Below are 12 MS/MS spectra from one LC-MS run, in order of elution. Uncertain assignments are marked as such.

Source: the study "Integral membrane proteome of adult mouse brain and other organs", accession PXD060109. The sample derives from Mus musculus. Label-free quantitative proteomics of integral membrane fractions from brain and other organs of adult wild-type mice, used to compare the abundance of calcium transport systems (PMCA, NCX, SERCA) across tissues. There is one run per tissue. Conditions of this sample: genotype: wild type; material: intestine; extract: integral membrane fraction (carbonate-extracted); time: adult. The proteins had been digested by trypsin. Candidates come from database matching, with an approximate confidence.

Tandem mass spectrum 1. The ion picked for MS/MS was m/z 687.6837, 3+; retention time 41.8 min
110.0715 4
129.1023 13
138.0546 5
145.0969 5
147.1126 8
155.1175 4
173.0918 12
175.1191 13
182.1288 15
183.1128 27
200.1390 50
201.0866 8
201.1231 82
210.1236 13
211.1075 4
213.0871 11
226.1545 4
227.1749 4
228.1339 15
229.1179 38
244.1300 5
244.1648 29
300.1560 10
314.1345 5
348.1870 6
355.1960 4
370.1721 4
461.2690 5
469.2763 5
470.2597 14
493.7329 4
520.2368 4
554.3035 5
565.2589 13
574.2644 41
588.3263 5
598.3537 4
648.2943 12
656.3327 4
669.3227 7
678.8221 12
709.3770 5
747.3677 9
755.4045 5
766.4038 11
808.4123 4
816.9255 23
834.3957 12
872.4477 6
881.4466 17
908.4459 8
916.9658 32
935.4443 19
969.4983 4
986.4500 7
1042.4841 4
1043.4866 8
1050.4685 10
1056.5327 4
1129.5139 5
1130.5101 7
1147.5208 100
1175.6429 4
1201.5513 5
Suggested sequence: DLAETNNQHQQALKPQ(+0.98)PK (0.95)
PTMs: deamidation on Q16 | Cleavages seen: 10 of 17 | Protein match: Golgi membrane protein 1 (Golm1, Q91XA2)
Peaks accounted for: imm. H at 110.0715, y1-H2O+ at 129.1023, y1+ at 147.1126, a2+ at 201.1231, b2-H2O+ at 211.1075, y2-H2O+ at 226.1545, b2+ at 229.1179, y2+ at 244.1648, b3+ at 300.1560, y3-H2O+ at 355.1960, y4+ at 470.2597, y10++ at 588.3263, y5+ at 598.3537, y12++ at 709.3770, y13++ at 766.4038, y14-NH3++ at 808.4123, y14++ at 816.9255, y15-H2O++ at 872.4477, y15++ at 881.4466, y16-NH3++ at 908.4459, y16++ at 916.9658, y10+ at 1175.6429

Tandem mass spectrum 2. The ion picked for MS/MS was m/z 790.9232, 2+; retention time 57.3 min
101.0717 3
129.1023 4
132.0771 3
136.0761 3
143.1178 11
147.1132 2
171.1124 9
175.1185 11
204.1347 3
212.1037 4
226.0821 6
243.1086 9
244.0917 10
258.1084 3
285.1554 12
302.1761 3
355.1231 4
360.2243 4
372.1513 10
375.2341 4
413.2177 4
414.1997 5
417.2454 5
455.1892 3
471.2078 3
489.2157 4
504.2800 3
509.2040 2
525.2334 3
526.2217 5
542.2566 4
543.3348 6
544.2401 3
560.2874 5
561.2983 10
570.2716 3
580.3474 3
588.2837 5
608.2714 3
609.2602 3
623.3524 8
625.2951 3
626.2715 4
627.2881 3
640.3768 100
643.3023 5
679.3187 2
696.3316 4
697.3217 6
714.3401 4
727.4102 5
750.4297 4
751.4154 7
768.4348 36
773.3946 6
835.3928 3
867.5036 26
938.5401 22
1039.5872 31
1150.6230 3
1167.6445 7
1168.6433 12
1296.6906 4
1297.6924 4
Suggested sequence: AVNQ(+0.98)QTAVQPPATVR (0.75); else AVNQQ(+0.98)TAVQPPATVR (0.25)
The doubt is over which residue is modified.
Protein match: Aminopeptidase N (Anpep, P97449)
Peaks accounted for, assuming the first: imm. Q at 101.0717, a2+ at 143.1178, b2+ at 171.1124, y1+ at 175.1185, internal NQ(+0.98) at 244.0917, internal Q(+0.98)Q at 258.1084, b3+ at 285.1554, internal NQ(+0.98)Q at 372.1513, y3+ at 375.2341, b4+ at 414.1997, b5-NH3+ at 525.2334, b5+ at 542.2566, y6-NH3+ at 623.3524, b6-H2O+ at 625.2951, b6-NH3+ at 626.2715, y6+ at 640.3768, b6+ at 643.3023, b7-H2O+ at 696.3316, b7+ at 714.3401, y7-H2O+ at 750.4297, y7-NH3+ at 751.4154, y7+ at 768.4348, y8+ at 867.5036, y9+ at 938.5401, y10+ at 1039.5872, y11-NH3+ at 1150.6230, y11+ at 1167.6445, y12+ at 1296.6906, y12+ isotope at 1297.6924

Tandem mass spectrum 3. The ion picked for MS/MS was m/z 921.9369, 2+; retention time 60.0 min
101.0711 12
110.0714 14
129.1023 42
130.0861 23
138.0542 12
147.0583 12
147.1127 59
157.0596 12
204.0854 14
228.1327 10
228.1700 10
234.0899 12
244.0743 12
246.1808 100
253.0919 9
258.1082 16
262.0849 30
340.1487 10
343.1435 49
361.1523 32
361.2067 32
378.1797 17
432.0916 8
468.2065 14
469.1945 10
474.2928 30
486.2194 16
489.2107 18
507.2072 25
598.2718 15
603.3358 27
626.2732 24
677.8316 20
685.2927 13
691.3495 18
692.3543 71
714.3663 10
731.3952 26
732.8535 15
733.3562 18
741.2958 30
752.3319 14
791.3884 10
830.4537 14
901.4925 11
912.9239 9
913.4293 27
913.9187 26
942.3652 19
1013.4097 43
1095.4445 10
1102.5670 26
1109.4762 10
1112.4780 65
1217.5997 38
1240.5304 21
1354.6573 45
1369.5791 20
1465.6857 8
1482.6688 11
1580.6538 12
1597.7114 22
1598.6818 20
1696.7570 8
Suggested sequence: C(+71.04)SVQHDSNAVQELDVK (0.75); else something unlisted (0.25)
Peaks accounted for: imm. Q at 101.0711, imm. H at 110.0714, y1-H2O+ at 129.1023, y1-NH3+ at 130.0861, a1+ at 147.0583, y1+ at 147.1127, internal VQ at 228.1327, y2-H2O+ at 228.1700, a2+ at 234.0899, b2-H2O+ at 244.0743, y2+ at 246.1808, internal HD at 253.0919, internal QE at 258.1082, b2+ at 262.0849, b3-H2O+ at 343.1435, b3+ at 361.1523, y3+ at 361.2067, y4+ at 474.2928, internal QELD at 486.2194, b4+ at 489.2107, b9++ at 507.2072, a5+ at 598.2718, y5+ at 603.3358, b5+ at 626.2732, y12++ at 677.8316, b12++ at 685.2927, y6-NH3+ at 714.3663, y6+ at 731.3952, y13-H2O++ at 732.8535, y13-NH3++ at 733.3562, b6+ at 741.2958, y14++ at 791.3884, y7+ at 830.4537, y8+ at 901.4925, parent-H2O++ at 912.9239, parent-NH3++ at 913.4293, b8+ at 942.3652, b9+ at 1013.4097, b10-NH3+ at 1095.4445, y10+ at 1102.5670, b10+ at 1112.4780, y11+ at 1217.5997, b11+ at 1240.5304, y12+ at 1354.6573, b12+ at 1369.5791, y13-NH3+ at 1465.6857, b13+ at 1482.6688, b14-NH3+ at 1580.6538, b15+ at 1696.7570

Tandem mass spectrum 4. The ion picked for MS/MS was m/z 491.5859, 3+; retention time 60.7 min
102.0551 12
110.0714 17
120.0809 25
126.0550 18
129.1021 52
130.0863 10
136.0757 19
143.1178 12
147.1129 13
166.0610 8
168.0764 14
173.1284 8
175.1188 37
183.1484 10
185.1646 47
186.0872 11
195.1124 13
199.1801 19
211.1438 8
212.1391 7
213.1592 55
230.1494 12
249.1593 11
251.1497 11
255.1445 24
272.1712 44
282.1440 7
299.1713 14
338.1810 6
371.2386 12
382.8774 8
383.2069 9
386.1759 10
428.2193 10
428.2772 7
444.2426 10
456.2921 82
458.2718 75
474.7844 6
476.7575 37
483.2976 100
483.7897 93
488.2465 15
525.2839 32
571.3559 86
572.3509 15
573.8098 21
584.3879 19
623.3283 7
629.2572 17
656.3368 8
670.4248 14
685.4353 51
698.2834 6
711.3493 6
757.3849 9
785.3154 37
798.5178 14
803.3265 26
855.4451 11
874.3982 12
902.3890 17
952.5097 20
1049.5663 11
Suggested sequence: NRN(+0.98)GADSSVLSVPR (0.65); else N(+0.98)RNGADSSVLSVPR (0.30)
The doubt is over which residue is modified.
Protein match: Kunitz-type protease inhibitor 2 (Spint2, Q9WU03)
Peaks accounted for, assuming the first: y1+ at 175.1188, y2-NH3+ at 255.1445, y2+ at 272.1712, y3+ at 371.2386, b3+ at 386.1759, y4+ at 458.2718, y5+ at 571.3559, b6+ at 629.2572, y6+ at 670.4248, b7-H2O+ at 698.2834, b8-H2O+ at 785.3154, b8+ at 803.3265, a9+ at 874.3982, b9+ at 902.3890

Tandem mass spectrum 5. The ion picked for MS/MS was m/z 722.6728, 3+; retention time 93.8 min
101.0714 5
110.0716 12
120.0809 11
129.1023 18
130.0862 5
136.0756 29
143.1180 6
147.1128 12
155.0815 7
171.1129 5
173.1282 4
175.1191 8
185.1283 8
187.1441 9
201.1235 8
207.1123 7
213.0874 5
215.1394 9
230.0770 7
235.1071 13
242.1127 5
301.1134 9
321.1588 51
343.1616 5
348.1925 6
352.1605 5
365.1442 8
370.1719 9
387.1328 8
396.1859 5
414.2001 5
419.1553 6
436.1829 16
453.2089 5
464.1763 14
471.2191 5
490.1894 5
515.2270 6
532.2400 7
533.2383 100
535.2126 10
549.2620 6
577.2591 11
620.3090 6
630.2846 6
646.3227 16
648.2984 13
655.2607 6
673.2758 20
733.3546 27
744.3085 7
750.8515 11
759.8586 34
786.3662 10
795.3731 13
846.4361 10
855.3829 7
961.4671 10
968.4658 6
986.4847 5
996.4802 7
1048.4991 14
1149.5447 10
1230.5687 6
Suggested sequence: GGDYALAPGSQTSDLSLPDC(+71.04)K (0.90)
PTMs: propionamide on C20 | Cleavages seen: 14 of 20
Peaks accounted for: imm. Q at 101.0714, y1-H2O+ at 129.1023, y1-NH3+ at 130.0862, imm. Y at 136.0756, y1+ at 147.1128, internal PG at 155.0815, internal LS-CO at 173.1282, internal AL at 185.1283, internal LS at 201.1235, internal YA-CO at 207.1123, internal PD at 213.0874, b3+ at 230.0770, internal YA at 235.1071, internal PGS at 242.1127, y2+ at 321.1588, internal YAL at 348.1925, internal PGSQ at 370.1719, internal PDC(+71.04) at 387.1328, y3-NH3+ at 419.1553, y3+ at 436.1829, b5+ at 464.1763, internal PGSQT at 471.2191, y4-H2O+ at 515.2270, y4+ at 533.2383, b6+ at 577.2591, b7-H2O+ at 630.2846, y5+ at 646.3227, b7+ at 648.2984, y6+ at 733.3546, y14-H2O++ at 750.8515, y14++ at 759.8586, y15-H2O++ at 786.3662, y15++ at 795.3731, y7+ at 846.4361, y8+ at 961.4671, y9+ at 1048.4991, y10+ at 1149.5447

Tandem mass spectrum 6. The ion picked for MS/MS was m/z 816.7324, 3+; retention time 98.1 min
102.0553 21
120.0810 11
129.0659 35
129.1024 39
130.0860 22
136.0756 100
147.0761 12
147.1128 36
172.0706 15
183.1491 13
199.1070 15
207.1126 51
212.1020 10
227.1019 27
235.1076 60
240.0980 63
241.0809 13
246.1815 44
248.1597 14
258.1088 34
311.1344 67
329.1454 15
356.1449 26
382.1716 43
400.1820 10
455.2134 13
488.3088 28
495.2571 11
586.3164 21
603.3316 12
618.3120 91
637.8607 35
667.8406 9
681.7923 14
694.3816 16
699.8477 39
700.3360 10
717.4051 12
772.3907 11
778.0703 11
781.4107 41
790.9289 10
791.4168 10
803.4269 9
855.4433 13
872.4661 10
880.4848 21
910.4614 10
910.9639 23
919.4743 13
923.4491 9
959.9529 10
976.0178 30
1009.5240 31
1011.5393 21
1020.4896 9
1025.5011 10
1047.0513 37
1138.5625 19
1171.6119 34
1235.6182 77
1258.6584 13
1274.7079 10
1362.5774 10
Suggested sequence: EQAALQEGHKLC(+57.02)LS(+79.97)TVDLEVK (0.85); else EQAALQEGHKLC(+57.02)LST(+79.97)VDLEVK (0.10)
The doubt is over which residue is modified.
PTMs: carbamidomethylation on C12 and phosphorylation on S14 | Cleavages seen: 7 of 20 | Protein match: Large neutral amino acids transporter small subunit 4 (Slc43a2, Q8CGA3)
Peaks accounted for, assuming the first: a1+ at 102.0553, y1-H2O+ at 129.1024, y1-NH3+ at 130.0860, y1+ at 147.1128, b2-H2O+ at 240.0980, b2-NH3+ at 241.0809, y2+ at 246.1815, b2+ at 258.1088, b3-H2O+ at 311.1344, b3+ at 329.1454, b4-H2O+ at 382.1716, b4+ at 400.1820, y4+ at 488.3088, b5-H2O+ at 495.2571, y5+ at 603.3316, y14-H3PO4++ at 790.9289, y15-H3PO4++ at 855.4433, y8-H3PO4+ at 872.4661, y16-H3PO4++ at 919.4743, y16-NH3++ at 959.9529, y17-H3PO4++ at 976.0178, y18-H3PO4++ at 1011.5393, y19-H3PO4++ at 1047.0513

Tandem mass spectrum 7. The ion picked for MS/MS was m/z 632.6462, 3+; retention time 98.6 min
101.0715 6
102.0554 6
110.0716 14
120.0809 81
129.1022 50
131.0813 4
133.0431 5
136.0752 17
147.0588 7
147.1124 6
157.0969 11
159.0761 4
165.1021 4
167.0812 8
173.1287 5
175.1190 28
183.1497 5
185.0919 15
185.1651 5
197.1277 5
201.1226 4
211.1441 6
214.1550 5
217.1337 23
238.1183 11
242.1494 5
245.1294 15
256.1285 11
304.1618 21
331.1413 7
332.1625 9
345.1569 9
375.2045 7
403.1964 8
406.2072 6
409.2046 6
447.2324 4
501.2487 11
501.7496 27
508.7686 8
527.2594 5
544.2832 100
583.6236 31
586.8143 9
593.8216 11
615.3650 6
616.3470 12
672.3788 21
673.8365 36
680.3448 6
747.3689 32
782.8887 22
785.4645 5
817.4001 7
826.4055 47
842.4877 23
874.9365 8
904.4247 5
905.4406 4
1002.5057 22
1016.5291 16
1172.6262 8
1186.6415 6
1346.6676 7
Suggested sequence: FPSAFC(+71.04)GIC(+57.02)GLKPTGNR (0.75); else something unlisted (0.25)
Peaks accounted for: imm. F at 120.0809, internal SA-CO at 131.0813, imm. C(cam) at 133.0431, internal PS-CO at 157.0969, internal SA at 159.0761, internal PS-H2O at 167.0812, y1+ at 175.1190, internal PS at 185.0919, a2+ at 217.1337, internal PSA-H2O at 238.1183, b2+ at 245.1294, internal PSA at 256.1285, a3+ at 304.1618, internal GIC(+57.02) at 331.1413, b3+ at 332.1625, internal C(+71.04)GI at 345.1569, a4+ at 375.2045, b4+ at 403.1964, y4+ at 447.2324, y5-NH3+ at 527.2594, y5+ at 544.2832, y16+++ at 583.6236, y11++ at 586.8143, y6+ at 672.3788, y12++ at 673.8365, y13++ at 747.3689, y14++ at 782.8887, y7+ at 785.4645, y15-H2O++ at 817.4001, y15++ at 826.4055, y8+ at 842.4877, y16++ at 874.9365, y9+ at 1002.5057, y11+ at 1172.6262, y12+ at 1346.6676

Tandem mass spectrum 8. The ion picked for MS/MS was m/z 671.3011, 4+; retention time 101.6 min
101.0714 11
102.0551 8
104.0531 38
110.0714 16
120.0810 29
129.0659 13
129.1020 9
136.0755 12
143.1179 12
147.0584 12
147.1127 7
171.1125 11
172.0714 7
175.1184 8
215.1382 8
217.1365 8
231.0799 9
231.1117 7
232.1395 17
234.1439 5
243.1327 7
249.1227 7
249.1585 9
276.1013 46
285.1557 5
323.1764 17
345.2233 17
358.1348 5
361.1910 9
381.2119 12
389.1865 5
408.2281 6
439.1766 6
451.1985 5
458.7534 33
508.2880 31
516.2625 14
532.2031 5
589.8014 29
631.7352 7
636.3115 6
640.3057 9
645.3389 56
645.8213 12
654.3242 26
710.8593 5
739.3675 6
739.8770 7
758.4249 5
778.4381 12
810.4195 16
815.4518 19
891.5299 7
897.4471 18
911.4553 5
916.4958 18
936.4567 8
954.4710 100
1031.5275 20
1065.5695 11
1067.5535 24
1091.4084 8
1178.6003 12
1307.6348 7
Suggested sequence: AGGC(+71.04)C(+57.02)HTFGENGLEFDTGIHYIGR (0.65); else something unlisted (0.35)
Peaks accounted for: a2+ at 101.0714, imm. E at 102.0551, imm. H at 110.0714, imm. F at 120.0810, b2+ at 129.0659, imm. Y at 136.0755, internal GL-CO at 143.1179, internal GL at 171.1125, internal NG at 172.0714, y1+ at 175.1184, internal LE-CO at 215.1382, internal TF-H2O at 231.1117, y2+ at 232.1395, internal LE at 243.1327, internal TF at 249.1227, internal NGL at 285.1557, y5++ at 323.1764, y3+ at 345.2233, internal GENG at 358.1348, y7++ at 408.2281, y8++ at 458.7534, y4+ at 508.2880, y9++ at 516.2625, y10++ at 589.8014, b12++ at 631.7352, y5+ at 645.3389, y11++ at 654.3242, y12++ at 710.8593, y13++ at 739.3675, y6+ at 758.4249, y7+ at 815.4518, y8+ at 916.4958, y9+ at 1031.5275, b10+ at 1091.4084, y10+ at 1178.6003, y11+ at 1307.6348

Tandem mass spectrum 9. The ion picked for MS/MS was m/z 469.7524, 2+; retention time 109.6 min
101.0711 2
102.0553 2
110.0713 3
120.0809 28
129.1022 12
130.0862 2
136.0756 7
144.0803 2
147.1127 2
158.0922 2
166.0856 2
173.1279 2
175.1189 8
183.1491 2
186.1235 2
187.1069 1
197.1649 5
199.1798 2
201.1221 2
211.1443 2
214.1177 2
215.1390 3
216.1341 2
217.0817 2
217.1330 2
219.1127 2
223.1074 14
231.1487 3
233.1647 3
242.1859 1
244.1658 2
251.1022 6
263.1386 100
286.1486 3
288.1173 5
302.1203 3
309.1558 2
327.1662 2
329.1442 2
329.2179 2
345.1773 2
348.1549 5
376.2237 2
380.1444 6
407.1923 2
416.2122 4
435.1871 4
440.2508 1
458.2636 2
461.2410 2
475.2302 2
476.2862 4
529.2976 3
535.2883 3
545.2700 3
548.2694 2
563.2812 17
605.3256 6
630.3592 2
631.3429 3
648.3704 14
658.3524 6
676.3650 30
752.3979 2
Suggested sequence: KSEAFLPF (0.99)
PTMs: none | Cleavages seen: 6 of 7
Peaks accounted for: imm. E at 102.0553, imm. F at 120.0809, y1+ at 166.0856, internal LP-CO at 183.1491, internal LP at 211.1443, b2+ at 216.1341, internal SE at 217.0817, internal AF at 219.1127, y2+ at 263.1386, internal SEA at 288.1173, b3-H2O+ at 327.1662, b3+ at 345.1773, internal EAF at 348.1549, y3+ at 376.2237, b4+ at 416.2122, internal SEAF at 435.1871, parent-NH3++ at 461.2410, a5+ at 535.2883, b5-H2O+ at 545.2700, b5+ at 563.2812, a6+ at 648.3704, b6-H2O+ at 658.3524, b6+ at 676.3650

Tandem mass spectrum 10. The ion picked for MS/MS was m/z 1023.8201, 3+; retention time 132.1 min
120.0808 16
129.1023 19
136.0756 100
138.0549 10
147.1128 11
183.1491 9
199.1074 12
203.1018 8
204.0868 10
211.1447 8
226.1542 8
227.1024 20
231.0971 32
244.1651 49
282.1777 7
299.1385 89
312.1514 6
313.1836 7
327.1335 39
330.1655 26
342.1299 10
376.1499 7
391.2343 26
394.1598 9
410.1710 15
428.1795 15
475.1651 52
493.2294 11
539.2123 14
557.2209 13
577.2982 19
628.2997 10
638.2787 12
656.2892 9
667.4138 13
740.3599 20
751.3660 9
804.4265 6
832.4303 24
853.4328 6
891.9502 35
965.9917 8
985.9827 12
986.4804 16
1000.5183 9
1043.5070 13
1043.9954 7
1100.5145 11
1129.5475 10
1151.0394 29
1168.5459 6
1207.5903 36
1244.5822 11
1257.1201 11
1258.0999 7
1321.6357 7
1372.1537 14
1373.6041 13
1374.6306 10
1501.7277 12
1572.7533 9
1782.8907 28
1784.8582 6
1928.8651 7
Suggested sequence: YYTEVITNN(+0.98)GMPLAKEDEFLYGEFPK (0.90)
PTMs: deamidation on N9 | Cleavages seen: 20 of 25 | Protein match: Lactase/phlorizin hydrolase (Lct, F8VPT3)
Peaks accounted for: imm. F at 120.0808, y1-H2O+ at 129.1023, imm. Y at 136.0756, y1+ at 147.1128, internal PL-CO at 183.1491, internal TE-CO at 203.1018, internal PL at 211.1447, y2-H2O+ at 226.1542, internal TE at 231.0971, y2+ at 244.1651, a2+ at 299.1385, b2+ at 327.1335, internal TEV at 330.1655, internal YTE-H2O at 376.1499, y3+ at 391.2343, internal YTE at 394.1598, b3-H2O+ at 410.1710, b3+ at 428.1795, internal YTEV at 493.2294, b4-H2O+ at 539.2123, b4+ at 557.2209, y5+ at 577.2982, a5+ at 628.2997, b5-H2O+ at 638.2787, b5+ at 656.2892, y6+ at 740.3599, y12++ at 751.3660, y7+ at 853.4328, y15++ at 891.9502, y17++ at 985.9827, y17++ isotope at 986.4804, y8+ at 1000.5183, y18++ at 1043.5070, y19++ at 1100.5145, y9+ at 1129.5475, y20++ at 1151.0394, y21++ at 1207.5903, y10+ at 1244.5822, y22++ at 1257.1201, y23++ at 1321.6357, y24++ at 1372.1537, y12+ at 1501.7277, y13+ at 1572.7533, y15+ at 1782.8907

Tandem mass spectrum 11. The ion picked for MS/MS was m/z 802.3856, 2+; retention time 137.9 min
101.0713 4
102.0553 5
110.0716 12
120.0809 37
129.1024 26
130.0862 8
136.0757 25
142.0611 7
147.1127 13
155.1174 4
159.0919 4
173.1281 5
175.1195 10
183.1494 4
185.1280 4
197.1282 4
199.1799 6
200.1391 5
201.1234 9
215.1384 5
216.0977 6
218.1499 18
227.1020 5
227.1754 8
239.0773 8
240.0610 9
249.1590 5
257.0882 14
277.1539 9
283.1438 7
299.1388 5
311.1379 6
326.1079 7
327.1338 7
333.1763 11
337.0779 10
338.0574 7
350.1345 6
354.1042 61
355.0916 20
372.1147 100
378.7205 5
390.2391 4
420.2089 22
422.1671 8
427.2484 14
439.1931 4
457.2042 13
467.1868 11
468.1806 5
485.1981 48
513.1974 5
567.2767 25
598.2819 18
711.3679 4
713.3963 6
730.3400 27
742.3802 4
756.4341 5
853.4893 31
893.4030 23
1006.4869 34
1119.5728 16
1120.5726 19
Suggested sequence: (+27.99)-NNDLILYYFSDAK (0.80); else something unlisted (0.20)
Peaks accounted for: imm. F at 120.0809, y1-H2O+ at 129.1024, y1-NH3+ at 130.0862, imm. Y at 136.0757, y1+ at 147.1127, internal LI-CO at 199.1799, y2-H2O+ at 200.1391, y2-NH3+ at 201.1234, y2+ at 218.1499, internal LI at 227.1754, b2-H2O+ at 239.0773, b2-NH3+ at 240.0610, internal LY-CO at 249.1590, b2+ at 257.0882, internal LY at 277.1539, internal YF-CO at 283.1438, internal YY-CO at 299.1388, internal YF at 311.1379, internal YY at 327.1338, y3+ at 333.1763, internal FSD at 350.1345, b3-H2O+ at 354.1042, b3-NH3+ at 355.0916, b3+ at 372.1147, internal ILY at 390.2391, y4+ at 420.2089, a4+ at 457.2042, b4-H2O+ at 467.1868, b4+ at 485.1981, internal YFSD at 513.1974, y5+ at 567.2767, b5+ at 598.2819, b6+ at 711.3679, y6+ at 730.3400, y7+ at 893.4030, y8+ at 1006.4869, y9+ at 1119.5728, y9+ isotope at 1120.5726

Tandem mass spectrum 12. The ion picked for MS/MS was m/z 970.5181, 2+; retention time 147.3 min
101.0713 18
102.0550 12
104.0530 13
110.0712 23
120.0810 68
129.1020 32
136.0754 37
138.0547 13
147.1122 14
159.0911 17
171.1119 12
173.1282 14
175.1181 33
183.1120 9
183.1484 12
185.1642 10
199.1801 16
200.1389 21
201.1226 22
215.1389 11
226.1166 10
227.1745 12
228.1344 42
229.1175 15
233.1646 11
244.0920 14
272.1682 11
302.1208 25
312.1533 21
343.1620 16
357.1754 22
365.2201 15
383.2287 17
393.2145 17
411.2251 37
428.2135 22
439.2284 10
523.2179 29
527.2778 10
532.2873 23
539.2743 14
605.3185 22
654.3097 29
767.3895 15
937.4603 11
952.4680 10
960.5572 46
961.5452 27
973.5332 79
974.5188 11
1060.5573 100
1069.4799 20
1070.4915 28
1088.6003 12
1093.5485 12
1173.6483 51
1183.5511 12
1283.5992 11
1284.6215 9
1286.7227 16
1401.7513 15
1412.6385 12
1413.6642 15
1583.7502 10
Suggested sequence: EVT(-18.01)VQDLLSPASIWLMR (0.85); else something unlisted (0.15)
PTMs: dehydration on T3 | Cleavages seen: 10 of 16
Peaks accounted for: imm. Q at 101.0713, a1+ at 102.0550, imm. M at 104.0530, imm. W at 159.0911, y1+ at 175.1181, a2+ at 201.1226, b2+ at 229.1175, b3+ at 312.1533, internal VQD at 343.1620, internal QDL at 357.1754, a4+ at 383.2287, b4-H2O+ at 393.2145, b4+ at 411.2251, b5+ at 539.2743, y4+ at 605.3185, b6+ at 654.3097, b7+ at 767.3895, y8+ at 973.5332, y9+ at 1060.5573, y10+ at 1173.6483, y11+ at 1286.7227, y12+ at 1401.7513